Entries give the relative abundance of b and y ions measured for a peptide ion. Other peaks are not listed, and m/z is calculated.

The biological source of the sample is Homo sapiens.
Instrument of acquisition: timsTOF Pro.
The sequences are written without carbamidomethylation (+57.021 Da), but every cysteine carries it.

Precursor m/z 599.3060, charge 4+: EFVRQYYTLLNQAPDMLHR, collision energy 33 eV
312.18	45.0 (y2)
532.29	45.0 (b4)
556.30	43.8 (y4)
600.81	53.3 (b9++)
660.35	46.8 (b5)
671.33	30.8 (y5)
768.38	53.3 (y6)
778.40	24.3 (b12++)
839.42	100.0 (y7)
862.44	47.9 (b14++)
919.96	5.3 (b15++)
967.48	37.9 (y8)
986.47	43.2 (b7)
1059.55	47.3 (y17++)
1081.52	13.0 (y9)
1087.52	14.2 (b8)
1200.60	28.4 (b9)

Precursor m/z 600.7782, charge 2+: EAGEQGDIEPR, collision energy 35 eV
272.17	28.7 (y2)
387.15	24.3 (b4)
401.21	43.1 (y3)
514.30	25.4 (y4)
515.21	30.4 (b5)
629.33	33.7 (y5)
686.35	100.0 (y6)
814.41	35.9 (y7)
943.45	16.3 (y8)
1000.47	38.4 (y9)

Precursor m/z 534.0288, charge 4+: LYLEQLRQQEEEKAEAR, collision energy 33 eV
446.24	100.0 (y4)
574.33	44.6 (y5)
703.37	48.2 (y6)
743.88	69.8 (y12++)
807.91	60.4 (y13++)
832.42	39.6 (y7)
872.43	47.5 (y14++)
928.98	61.1 (y15++)

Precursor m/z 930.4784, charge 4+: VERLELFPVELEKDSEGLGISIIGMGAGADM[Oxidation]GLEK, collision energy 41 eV
740.43	56.4 (b6)
779.36	83.3 (y7)
836.38	74.4 (y8)
887.50	42.3 (b7)
907.42	94.9 (y9)
964.44	52.6 (y10)
986.01	76.9 (b17++)
1042.55	51.3 (b18++)
1071.06	100.0 (b19++)
1152.50	66.7 (y12)
1171.12	87.2 (b21++)
1284.20	79.5 (b23++)

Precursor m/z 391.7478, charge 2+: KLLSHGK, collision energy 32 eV
341.19	66.3 (y3)
355.27	89.1 (b3)
428.23	85.9 (y4)
541.31	100.0 (y5)
636.38	75.0 (b6)
654.39	60.9 (y6)

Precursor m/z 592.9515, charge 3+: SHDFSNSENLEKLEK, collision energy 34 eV
389.24	90.8 (y3)
487.19	71.2 (b4)
517.33	100.0 (y4)
646.38	32.2 (y5)
688.27	77.0 (b6)
759.46	70.1 (y6)

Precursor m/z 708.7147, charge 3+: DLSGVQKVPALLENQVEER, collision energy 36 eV
373.17	77.0 (b4)
433.20	100.0 (y3)
532.27	43.0 (y4)
565.30	92.0 (y9++)
649.34	93.0 (y11++)
660.33	74.0 (y5)
728.39	48.0 (b7)
774.37	49.0 (y6)
827.46	42.0 (b8)
903.42	95.0 (y7)
905.00	75.0 (y16++)
1016.50	47.0 (y8)
1129.58	67.0 (y9)
1297.67	24.0 (y11)